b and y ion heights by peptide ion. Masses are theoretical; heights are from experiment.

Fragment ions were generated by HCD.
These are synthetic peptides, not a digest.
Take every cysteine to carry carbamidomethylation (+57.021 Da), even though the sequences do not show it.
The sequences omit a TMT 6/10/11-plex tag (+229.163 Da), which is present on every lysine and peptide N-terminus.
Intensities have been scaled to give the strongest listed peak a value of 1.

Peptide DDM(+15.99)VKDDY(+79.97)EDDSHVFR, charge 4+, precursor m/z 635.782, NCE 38
175.119 [0.330] <y1>
279.661 [0.660] <y4++>
322.187 [0.610] <y2>
323.177 [0.640] <y5++>
345.197 [0.120] <b1>
380.690 [0.310] <y6++>
421.256 [1.000] <y3>
438.204 [0.130] <y7++>
460.224 [0.470] <b2>
502.725 [0.030] <y8++>
532.297 [0.250] <b5++>
558.315 [0.490] <y4>
589.810 [0.110] <b6++>
607.260 [0.200] <b3>
612.266 [0.020] <y12+++>
624.240 [0.060] <y9++>
645.347 [0.330] <y5>
647.323 [0.440] <b7++>
681.754 [0.040] <y10++>
706.328 [0.040] <b4>
707.290 [0.010] <b13+++>
739.267 [0.030] <y11++>
760.374 [0.190] <y6>
768.838 [0.070] <b8++>
789.336 [0.020] <b15+++>
833.360 [0.040] <b9++>
875.401 [0.190] <y7>
890.873 [0.070] <b10++>
917.896 [0.050] <y12++>
948.387 [0.110] <b11++>
991.903 [0.050] <b12++>
1004.443 [0.080] <y8>
1247.473 [0.030] <y9>
1362.500 [0.020] <y10>
1477.527 [0.030] <y11>

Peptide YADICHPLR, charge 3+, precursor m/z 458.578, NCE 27
175.119 [0.120] <y1>
193.132 [0.030] <y3++>
261.661 [0.180] <y4++>
288.203 [0.030] <y2>
341.676 [0.160] <y5++>
385.256 [1.000] <y3>
393.234 [0.030] <b1>
398.218 [0.290] <y6++>
464.271 [0.050] <b2>
491.250 [0.020] <y8++>
495.239 [0.140] <b6++>
522.315 [0.460] <y4>
543.766 [0.010] <b7++>
579.298 [0.740] <b3>
600.308 [0.020] <b8++>
682.345 [0.160] <y5>
692.382 [0.350] <b4>
852.412 [0.360] <b5>

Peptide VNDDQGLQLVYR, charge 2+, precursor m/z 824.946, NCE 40
175.119 [0.840] <y1>
329.239 [0.410] <b1>
338.182 [0.210] <y2>
437.251 [0.130] <y3>
443.282 [0.180] <b2>
550.335 [0.150] <y4>
558.308 [0.490] <b3>
673.335 [0.660] <b4>
678.393 [0.100] <y5>
791.477 [0.040] <y6>
801.394 [0.250] <b5>
848.499 [0.160] <y7>
858.415 [1.000] <b6>
971.500 [0.480] <b7>
976.557 [0.690] <y8>
1091.584 [0.400] <y9>
1099.558 [0.320] <b8>
1206.611 [0.070] <y10>
1212.642 [0.080] <b9>
1320.654 [0.150] <y11>

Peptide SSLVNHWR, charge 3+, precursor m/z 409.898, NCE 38
175.119 [0.760] <y1>
249.632 [0.180] <y3++>
306.654 [0.050] <y4++>
317.202 [0.080] <b1>
361.198 [0.490] <y2>
404.234 [1.000] <b2>
498.257 [0.260] <y3>
517.318 [0.490] <b3>
612.300 [0.510] <y4>
616.387 [0.070] <b4>
711.369 [0.110] <y5>
730.430 [0.050] <b5>

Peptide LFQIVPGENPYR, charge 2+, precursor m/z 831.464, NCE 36
175.119 [0.290] <y1>
343.254 [0.810] <b1>
435.235 [0.210] <y3>
490.323 [0.430] <b2>
549.278 [0.430] <y4>
618.381 [0.920] <b3>
678.321 [0.010] <y5>
731.465 [0.890] <b4>
735.342 [0.050] <y6>
830.534 [0.950] <b5>
832.395 [1.000] <y7>
931.463 [0.450] <y8>
984.608 [0.030] <b7>
1044.547 [0.330] <y9>
1113.651 [0.110] <b8>
1172.606 [0.290] <y10>
1227.693 [0.150] <b9>
1319.674 [0.700] <y11>
1487.810 [0.070] <b11>

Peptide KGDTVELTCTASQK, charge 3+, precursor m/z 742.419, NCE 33
376.276 [0.404] <y1>
380.242 [0.447] <b3++>
430.766 [0.181] <b4++>
480.300 [0.170] <b5++>
504.334 [0.170] <y2>
544.821 [1.000] <b6++>
591.366 [0.553] <y3>
601.363 [0.553] <b7++>
651.887 [0.404] <b8++>
662.403 [0.426] <y4>
731.902 [0.160] <b9++>
759.477 [0.074] <b3>
763.451 [0.372] <y5>
782.426 [0.170] <b10++>
817.945 [0.170] <b11++>
861.461 [0.043] <b12++>
923.482 [0.287] <y6>
925.490 [0.032] <b13++>
959.593 [0.043] <b5>
1024.529 [0.298] <y7>
1088.635 [0.181] <b6>
1137.614 [0.053] <y8>
1201.719 [0.096] <b7>
1266.656 [0.043] <y9>

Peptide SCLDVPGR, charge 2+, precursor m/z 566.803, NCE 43
175.119 [0.360] <y1>
232.140 [0.030] <y2>
317.202 [0.100] <b1>
329.193 [0.300] <y3>
428.262 [0.870] <y4>
477.233 [0.200] <b2>
543.289 [0.040] <y5>
590.317 [0.090] <b3>
656.373 [0.020] <y6>
705.344 [1.000] <b4>
804.412 [0.100] <b5>
816.403 [0.030] <y7>